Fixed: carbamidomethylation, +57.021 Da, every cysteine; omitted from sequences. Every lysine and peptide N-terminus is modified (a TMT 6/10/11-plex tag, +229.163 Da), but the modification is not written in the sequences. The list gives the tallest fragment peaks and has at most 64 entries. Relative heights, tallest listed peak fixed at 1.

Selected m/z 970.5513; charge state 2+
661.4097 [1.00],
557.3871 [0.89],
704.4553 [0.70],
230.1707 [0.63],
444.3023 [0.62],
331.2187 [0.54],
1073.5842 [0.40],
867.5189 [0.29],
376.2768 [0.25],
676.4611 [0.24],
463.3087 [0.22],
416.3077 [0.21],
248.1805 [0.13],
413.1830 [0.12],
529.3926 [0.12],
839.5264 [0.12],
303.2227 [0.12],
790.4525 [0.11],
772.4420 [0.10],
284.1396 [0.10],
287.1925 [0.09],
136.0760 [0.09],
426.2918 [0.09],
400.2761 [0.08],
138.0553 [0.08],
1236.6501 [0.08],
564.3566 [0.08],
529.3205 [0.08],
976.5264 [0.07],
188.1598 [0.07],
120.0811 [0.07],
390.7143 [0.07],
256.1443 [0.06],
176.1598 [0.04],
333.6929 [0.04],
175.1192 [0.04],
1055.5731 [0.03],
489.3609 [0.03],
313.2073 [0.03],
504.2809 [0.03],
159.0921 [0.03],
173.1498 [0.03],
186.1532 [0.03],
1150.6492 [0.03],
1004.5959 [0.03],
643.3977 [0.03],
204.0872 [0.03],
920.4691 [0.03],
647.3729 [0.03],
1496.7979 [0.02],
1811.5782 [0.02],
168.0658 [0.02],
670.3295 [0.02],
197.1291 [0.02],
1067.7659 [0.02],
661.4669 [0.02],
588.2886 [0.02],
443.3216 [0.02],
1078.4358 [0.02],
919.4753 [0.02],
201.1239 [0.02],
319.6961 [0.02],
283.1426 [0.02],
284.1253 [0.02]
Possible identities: {"TILFYPWEPTSK": "99%"}
Mods: only the fixed ones; Molecular formula: C89[13C]8H144N16[15N]2O23; Mass error: +1.0 ppm; Share of listed intensity explained: 85%; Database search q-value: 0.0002; Protein match: Beta-mannosidase (MANBA, O00462); Measured neutral mass: 1939.088 Da; Order taken from the database: none
Fragment assignments: 120.0811: immonium F | 136.0760: immonium Y | 159.0921: immonium W | 230.1707: intact tag | 256.1443: int(PW-CO) | 284.1396: int(PW) | 303.2227: a1 | 331.2187: b1 | 376.2768: y1 | 413.1830: int(PWE) | 416.3077: a2 | 426.2918: b2-H2O | 444.3023: b2 | 463.3087: y2 | 529.3926: a3 | 557.3871: b3 | 564.3566: y3 | 643.3977: y4-H2O | 661.4097: y4 | 676.4611: a4 | 704.4553: b4 | 772.4420: y5-H2O | 790.4525: y5 | 839.5264: a5 | 867.5189: b5 | 976.5264: y6 | 1055.5731: y7-H2O | 1073.5842: y7 | 1150.6492: b7 | 1236.6501: y8 | 1496.7979: y10

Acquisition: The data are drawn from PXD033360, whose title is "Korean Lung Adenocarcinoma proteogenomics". The sample derives from Homo sapiens. Sample conditions: material: lung tissue; clinical group: never-smoker lung adenocarcinoma without EGFR or ALK alteration; extract: tryptic peptides, high-pH reversed-phase fraction, global proteome; fraction: 3. The peptides come from proteins digested with trypsin. Mass spectrometer Q Exactive, fragmentation HCD.